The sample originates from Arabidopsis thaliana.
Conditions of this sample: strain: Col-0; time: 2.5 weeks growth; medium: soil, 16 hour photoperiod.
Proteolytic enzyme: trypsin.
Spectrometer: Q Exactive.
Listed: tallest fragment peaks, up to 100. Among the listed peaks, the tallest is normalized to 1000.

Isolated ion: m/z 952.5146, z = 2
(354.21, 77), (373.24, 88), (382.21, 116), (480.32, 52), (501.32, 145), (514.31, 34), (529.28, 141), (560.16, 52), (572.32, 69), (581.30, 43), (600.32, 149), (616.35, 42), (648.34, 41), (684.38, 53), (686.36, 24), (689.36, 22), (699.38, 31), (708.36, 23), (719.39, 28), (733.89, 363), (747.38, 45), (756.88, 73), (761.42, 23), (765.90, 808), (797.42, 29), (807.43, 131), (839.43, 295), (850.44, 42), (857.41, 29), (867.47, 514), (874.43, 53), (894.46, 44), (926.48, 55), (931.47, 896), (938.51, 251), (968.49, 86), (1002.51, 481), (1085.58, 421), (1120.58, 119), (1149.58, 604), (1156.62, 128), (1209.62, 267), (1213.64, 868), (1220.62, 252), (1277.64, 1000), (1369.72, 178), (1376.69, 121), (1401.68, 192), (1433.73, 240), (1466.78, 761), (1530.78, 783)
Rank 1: LIFPGVGAFAPAM(+15.99)DVLNR [99%]
Mods: oxidation on M13
Molecular formula: C88H138N22O23S
Theoretical neutral mass: 1903.0026 Da
Bond coverage: 11 of 17
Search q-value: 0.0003
Precursor neutral mass: 1903.015 Da
Matched peaks: 501.32 (y4+), 529.28 (int(PGVGAF)), 616.35 (y5+), 708.36 (y14-H2O++), 733.89 (y15-CH4SO++), 756.88 (y15-H2O++), 765.90 (y15++), 807.43 (y16-CH4SO++), 839.43 (y16++), 867.47 (y8-CH4SO+), 931.47 (y8+), 938.51 (y9-CH4SO+), 1002.51 (y9+), 1085.58 (y10-CH4SO+), 1149.58 (y10+), 1156.62 (y11-CH4SO+), 1213.64 (y12-CH4SO+), 1220.62 (y11+), 1277.64 (y12+), 1369.72 (y14-CH4SO+), 1376.69 (y13+), 1433.73 (y14+), 1466.78 (y15-CH4SO+), 1530.78 (y15+)